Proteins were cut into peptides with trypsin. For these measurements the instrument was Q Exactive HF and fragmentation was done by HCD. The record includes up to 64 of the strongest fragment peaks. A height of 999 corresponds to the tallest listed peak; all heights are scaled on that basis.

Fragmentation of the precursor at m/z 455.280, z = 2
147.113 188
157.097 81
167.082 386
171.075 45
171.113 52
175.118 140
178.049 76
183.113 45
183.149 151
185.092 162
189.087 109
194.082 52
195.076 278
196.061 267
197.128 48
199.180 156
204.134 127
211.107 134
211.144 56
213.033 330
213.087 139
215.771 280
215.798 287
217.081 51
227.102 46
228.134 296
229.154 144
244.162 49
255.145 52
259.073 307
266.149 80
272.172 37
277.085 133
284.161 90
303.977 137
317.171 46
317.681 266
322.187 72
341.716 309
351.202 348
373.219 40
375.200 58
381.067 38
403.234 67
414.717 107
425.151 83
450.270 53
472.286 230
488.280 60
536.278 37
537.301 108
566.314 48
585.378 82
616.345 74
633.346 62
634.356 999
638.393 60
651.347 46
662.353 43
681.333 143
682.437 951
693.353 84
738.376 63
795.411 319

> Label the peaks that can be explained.
175.118 y1 +R, 272.172 y2 +P, 373.219 y3 +T, 472.286 y4 +V, 585.378 y5 +I, 682.437 y6 +P, 341.716 y6^2+, 228.134 b2 +VQ, 638.393 b6, 255.145 y2-NH3, 211.107 b2-NH3

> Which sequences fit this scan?
VQPIVTPR (secure)
Probably mixed in: EM(ox)PSVFGK (2+), giving 147.113 y1, 204.134 y2, 277.085 b2, 351.202 y3, 450.270 y4, 537.301 y5, 634.356 y6